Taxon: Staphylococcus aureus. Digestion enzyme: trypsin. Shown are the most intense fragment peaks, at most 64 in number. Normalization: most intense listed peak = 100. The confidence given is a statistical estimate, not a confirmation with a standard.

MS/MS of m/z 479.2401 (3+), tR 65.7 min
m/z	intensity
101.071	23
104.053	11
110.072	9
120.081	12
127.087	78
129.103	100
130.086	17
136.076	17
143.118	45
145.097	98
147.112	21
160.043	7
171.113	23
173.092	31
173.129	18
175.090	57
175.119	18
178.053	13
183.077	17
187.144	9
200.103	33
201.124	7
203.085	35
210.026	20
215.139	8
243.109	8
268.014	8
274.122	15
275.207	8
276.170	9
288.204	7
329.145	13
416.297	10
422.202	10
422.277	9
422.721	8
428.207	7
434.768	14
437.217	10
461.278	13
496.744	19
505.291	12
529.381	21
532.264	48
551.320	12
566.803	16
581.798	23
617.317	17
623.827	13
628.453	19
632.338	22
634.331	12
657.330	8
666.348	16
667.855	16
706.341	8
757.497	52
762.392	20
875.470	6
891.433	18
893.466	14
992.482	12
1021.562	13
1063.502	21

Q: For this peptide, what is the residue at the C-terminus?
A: R (arginine).

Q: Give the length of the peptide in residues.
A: Number of residues: 13.

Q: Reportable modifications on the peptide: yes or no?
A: None.

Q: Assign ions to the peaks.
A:
| m/z | ion |
|---|---|
| 101.071 | Imm-Q |
| 104.053 | Imm-M |
| 175.090 | a2 |
| 175.119 | y1 |
| 203.085 | b2 |
| 274.122 | b3 |
| 437.217 | y7-H2O^2 |
| 496.744 | y8^2 |
| 505.291 | y4 |
| 532.264 | y9^2 |
| 581.798 | y10^2 |
| 617.317 | y11^2 |
| 634.331 | y5 |
| 762.392 | y6 |
| 891.433 | y7 |
| 992.482 | y8 |

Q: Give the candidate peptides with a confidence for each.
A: AMAVATEQEMKAR
Confidence: 0.99
Other contenders: none close
Likely co-fragmented peptide: TANQKNLDEFKK (3+, m/z 479.26): y1 147.112, b2 173.092, y2 275.207, y3 422.277, y4 551.320, b6 657.330, y5 666.348, y7 893.466, y8 1021.562